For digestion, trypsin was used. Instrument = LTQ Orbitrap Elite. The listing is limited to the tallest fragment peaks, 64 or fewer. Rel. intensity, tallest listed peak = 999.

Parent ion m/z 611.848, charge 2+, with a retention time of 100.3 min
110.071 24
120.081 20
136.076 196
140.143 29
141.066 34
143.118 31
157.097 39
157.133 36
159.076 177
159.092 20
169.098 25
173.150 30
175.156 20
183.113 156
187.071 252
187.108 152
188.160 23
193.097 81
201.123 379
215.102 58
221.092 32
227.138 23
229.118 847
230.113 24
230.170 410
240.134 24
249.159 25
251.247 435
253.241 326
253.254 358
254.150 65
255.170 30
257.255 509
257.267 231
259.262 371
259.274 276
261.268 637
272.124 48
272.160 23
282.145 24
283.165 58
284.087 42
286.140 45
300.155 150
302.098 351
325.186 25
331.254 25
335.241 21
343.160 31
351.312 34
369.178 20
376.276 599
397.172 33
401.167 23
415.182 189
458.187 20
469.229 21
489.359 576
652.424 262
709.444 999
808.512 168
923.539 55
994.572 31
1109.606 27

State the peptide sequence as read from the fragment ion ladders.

For precursor m/z 611.848 and charge 2+: neutral mass 1221.681 Da.

In the y series, reading runs from the C-terminus and begins at water plus a proton (19.018):
y1 376.276: +357.258 = K(+229.16)
y2 489.359: +113.083 = L/I
y3 652.424: +163.065 = Y
y4 709.444: +57.020 = G
y5 808.512: +99.068 = V
y6 923.539: +115.027 = D
y7 994.572: +71.033 = A
y8 1109.606: +115.034 = D
Delta (MH+ - last y): 113.08 = L/I

The b-ion series, read from the N-terminus, with a start of 1.007 (one proton):
b2 229.118: +228.111 = tentatively D + L/I, or E + V, or M + P, order unknown
b3 300.155: +71.037 = A
b4 415.182: +115.027 = D

With a calculated mass of 1221.681 Da, LDADVGYLK(tmt) is the matched peptide. The ladders do not distinguish L from I.

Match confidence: confident
Peak identities: Y immonium 136.076, internal-VG 157.097, internal-DA-CO 159.076, internal-DA 187.071, internal-DV-CO 187.108, internal-GY-CO 193.097, a2 201.123, internal-DV 215.102, internal-GY 221.092, b2 229.118, tag ion 230.170, internal-DVG 272.124, a3 272.160, b3-H2O 282.145, internal-ADV 286.140, b3 300.155, internal-DAD 302.098, internal-ADVG 343.160, y1 376.276, b4-H2O 397.172, internal-DADV 401.167, b4 415.182, y2 489.359, y3 652.424, y4 709.444, y5 808.512, y6 923.539, y7 994.572, y8 1109.606